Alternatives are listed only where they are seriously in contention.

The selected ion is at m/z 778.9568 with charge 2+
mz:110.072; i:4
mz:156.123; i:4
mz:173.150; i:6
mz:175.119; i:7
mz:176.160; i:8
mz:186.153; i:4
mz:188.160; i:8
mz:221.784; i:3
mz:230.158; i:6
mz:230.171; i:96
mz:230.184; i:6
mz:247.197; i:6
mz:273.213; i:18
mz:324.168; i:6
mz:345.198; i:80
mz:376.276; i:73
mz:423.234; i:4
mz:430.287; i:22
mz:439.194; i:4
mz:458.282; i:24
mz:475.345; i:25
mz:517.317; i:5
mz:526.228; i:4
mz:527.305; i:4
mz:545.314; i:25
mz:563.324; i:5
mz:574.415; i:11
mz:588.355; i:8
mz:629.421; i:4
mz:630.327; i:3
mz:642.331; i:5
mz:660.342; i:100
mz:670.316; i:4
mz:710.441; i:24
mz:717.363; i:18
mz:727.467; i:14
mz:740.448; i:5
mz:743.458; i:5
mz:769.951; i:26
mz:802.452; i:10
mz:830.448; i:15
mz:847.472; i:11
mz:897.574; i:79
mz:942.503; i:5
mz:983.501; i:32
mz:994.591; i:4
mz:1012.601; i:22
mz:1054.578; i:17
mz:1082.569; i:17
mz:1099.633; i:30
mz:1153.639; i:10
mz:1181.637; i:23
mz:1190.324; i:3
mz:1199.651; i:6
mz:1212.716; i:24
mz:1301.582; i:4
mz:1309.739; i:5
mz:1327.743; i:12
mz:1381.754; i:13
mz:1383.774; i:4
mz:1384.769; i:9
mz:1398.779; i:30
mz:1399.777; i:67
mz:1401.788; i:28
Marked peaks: y1 at 376.28 | y2 at 475.35 | y3 at 574.42 | y4 at 727.47 | y6 at 897.57 | y7 at 1012.60 | y8 at 1099.63 | y9 at 1212.72 | b1 at 345.20 | b2 at 458.28 | b3 at 545.31 | b4 at 660.34 | b5 at 717.36 | b6 at 830.45 | b7 at 983.50 | b8 at 1082.57 | b9 at 1181.64 | y4-NH3 at 710.44 | y7-H2O at 994.59 | b3-H2O at 527.31 | b4-H2O at 642.33 | a2 at 430.29 | a3 at 517.32 | a6 at 802.45 | a8 at 1054.58 | a9 at 1153.64 | p-H2O 2+ at 769.95 | internal GIH(+15.99) at 324.17 | internal GIH(+15.99)V at 423.23 | internal DGIH(+15.99) at 439.19 | immonium H at 110.07 | whole tag at 230.17
Potential peptides:
  (+229.16)-DLSDGIH(+15.99)VVK(+229.16) [0.90]
Molecular formula: C63[13C]8H119N15[15N]2O21
Calculated mass: 1555.8976 Da
Share of listed intensity explained: 73%
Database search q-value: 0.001
Measured neutral mass: 1555.899 Da
Order not shown by the fragments: none

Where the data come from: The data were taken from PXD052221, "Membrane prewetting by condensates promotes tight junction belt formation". Taxon: Canis lupus familiaris. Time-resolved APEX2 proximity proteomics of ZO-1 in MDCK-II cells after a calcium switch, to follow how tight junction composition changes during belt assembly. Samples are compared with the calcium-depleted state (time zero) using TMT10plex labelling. The sample: strain: MDCK-II. The proteins were cleaved with trypsin. Data were collected on Orbitrap Fusion Lumos.